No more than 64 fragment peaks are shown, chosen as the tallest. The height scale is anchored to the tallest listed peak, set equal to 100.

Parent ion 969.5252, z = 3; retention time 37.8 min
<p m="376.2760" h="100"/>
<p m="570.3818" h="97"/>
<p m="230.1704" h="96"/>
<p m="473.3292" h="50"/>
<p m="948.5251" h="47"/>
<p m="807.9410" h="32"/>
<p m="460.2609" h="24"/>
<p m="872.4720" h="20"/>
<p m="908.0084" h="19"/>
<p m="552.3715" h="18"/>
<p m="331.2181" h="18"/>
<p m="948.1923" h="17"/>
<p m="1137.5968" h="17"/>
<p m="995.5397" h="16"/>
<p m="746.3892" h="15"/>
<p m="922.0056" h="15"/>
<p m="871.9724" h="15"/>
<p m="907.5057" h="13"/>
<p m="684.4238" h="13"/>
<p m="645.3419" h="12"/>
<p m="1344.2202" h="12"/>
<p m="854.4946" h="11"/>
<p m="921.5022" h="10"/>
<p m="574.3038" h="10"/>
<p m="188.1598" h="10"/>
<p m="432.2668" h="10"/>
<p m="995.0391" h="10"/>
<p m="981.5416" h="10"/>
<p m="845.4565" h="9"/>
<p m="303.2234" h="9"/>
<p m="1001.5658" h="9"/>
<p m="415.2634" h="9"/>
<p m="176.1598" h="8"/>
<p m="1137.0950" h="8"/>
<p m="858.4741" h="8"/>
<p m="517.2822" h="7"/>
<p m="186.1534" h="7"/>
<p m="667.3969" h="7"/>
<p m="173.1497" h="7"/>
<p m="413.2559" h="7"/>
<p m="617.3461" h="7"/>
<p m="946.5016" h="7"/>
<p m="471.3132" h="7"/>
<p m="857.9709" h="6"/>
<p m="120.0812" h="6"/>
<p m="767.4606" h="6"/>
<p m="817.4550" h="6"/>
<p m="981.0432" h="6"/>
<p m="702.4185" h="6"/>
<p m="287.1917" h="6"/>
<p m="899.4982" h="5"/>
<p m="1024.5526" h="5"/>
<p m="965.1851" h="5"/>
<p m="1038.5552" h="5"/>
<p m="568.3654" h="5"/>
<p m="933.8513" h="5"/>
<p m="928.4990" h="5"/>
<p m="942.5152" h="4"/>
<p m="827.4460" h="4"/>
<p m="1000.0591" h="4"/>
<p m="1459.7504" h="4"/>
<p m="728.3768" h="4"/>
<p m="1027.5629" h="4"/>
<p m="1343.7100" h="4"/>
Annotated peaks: 376.2760 [y1 +K[TMT6plex]] | 473.3292 [y2 +P] | 570.3818 [y3 +P] | 684.4238 [y4 +N] | 331.2181 [b1 +[TMT6plex]-T] | 460.2609 [b2 +E] | 517.2822 [b3 +G] | 574.3038 [b4 +G] | 645.3419 [b5 +A] | 746.3892 [b6 +T] | 845.4565 [b7 +V] | 946.5016 [b8 +T] | 807.9410 [b12^2+] | 871.9724 [b13^2+ +Q] | 921.5022 [b14^2+ +V] | 995.0391 [b15^2+ +F] | 1038.5552 [b16^2+ +S] | 552.3715 [y3-H2O] | 667.3969 [y4-NH3] | 767.4606 [y5-CH4SO] | 854.4946 [y6-CH4SO] | 1001.5658 [y7-CH4SO] | 728.3768 [b6-H2O] | 827.4460 [b7-H2O] | 928.4990 [b8-H2O] | 1027.5629 [b9-H2O] | 303.2234 [a1] | 432.2668 [a2] | 617.3461 [a5] | 948.1923 [parent-CH4SO^3+] | 120.0812 [immonium F] | 230.1704 [intact tag] | 872.4720 [b13^2+ isotope] | 922.0056 [b14^2+ isotope] | 948.5251 [parent-CH4SO^3+ isotope] | 995.5397 [b15^2+ isotope]
Ranking:
1. [TMT6plex]-TEGGATVTVK[TMT6plex]DD[Dehydrated]QVFSM[Oxidation]NPPK[TMT6plex], tentative, 45%
2. [TMT6plex]-TEGGATVTVK[TMT6plex]D[Dehydrated]DQVFSM[Oxidation]NPPK[TMT6plex], tentative, 45%

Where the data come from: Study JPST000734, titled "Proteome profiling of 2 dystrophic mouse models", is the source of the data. The sample was taken from Mus musculus. Sample details: strain: C57BL/6 background; material: tibialis anterior muscle; health: mixed: healthy and Duchenne muscular dystrophy models; time: 80 weeks of age; multiplexed genotypes: wild type, mdx, mdx52 (3 mice each); fraction: IEF fraction 48. Digestion was done with trypsin. Instrument: Q Exactive, HCD.